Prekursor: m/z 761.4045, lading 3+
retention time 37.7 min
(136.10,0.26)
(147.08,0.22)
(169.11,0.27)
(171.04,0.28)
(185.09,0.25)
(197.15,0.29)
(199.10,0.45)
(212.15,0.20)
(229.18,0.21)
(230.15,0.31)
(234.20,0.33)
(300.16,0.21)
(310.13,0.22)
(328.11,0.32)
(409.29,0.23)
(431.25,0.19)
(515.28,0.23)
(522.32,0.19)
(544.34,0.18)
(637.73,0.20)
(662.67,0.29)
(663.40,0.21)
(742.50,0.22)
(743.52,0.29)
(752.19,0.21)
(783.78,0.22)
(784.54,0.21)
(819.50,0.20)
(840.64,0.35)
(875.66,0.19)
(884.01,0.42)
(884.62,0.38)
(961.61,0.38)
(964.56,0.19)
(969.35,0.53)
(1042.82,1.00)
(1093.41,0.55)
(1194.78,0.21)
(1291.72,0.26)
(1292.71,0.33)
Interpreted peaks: 147.08 is y1+ | 234.20 is y2+ | 662.67 is y13++ | 783.78 is y15++ | 840.64 is y16++ | 884.01 is y17++ | 969.35 is y19++ | 1042.82 is y20++ | 1093.41 is y21++ | 199.10 is b2+ | 875.66 is b17++ | 515.28 is y5-H2O+ | 328.11 is b3-H2O+ | 1291.72 is b12-NH3+ | 171.04 is a2+
Best match: PTFGLSLLEPRPSGPEAVAESK, 0.90
Molecular formula: C102H164N26O33
Precursor mass error: -1.6 ppm
Matched intensity: 48%
Bond coverage: 10 of 21
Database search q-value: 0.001
Organism: Mus musculus
Precursor neutral mass: 2281.192 Da
Termini: one end was not made by the enzyme
Stretches of unproven order: G4-L5, L8-E9, P10-A17, V18-E20

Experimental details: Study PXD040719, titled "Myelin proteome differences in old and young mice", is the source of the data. The sample was taken from Mus musculus. Recorded for this sample: strain: C57BL/6J; material: sciatic nerve myelin fraction (pooled nerves); extract: myelin isolated by sucrose gradient ultracentrifugation. Proteins were subjected to digestion with trypsin. MS/MS on Orbitrap Fusion Lumos, fragmentation by HCD. Fragment m/z values are accurate only to about 0.5.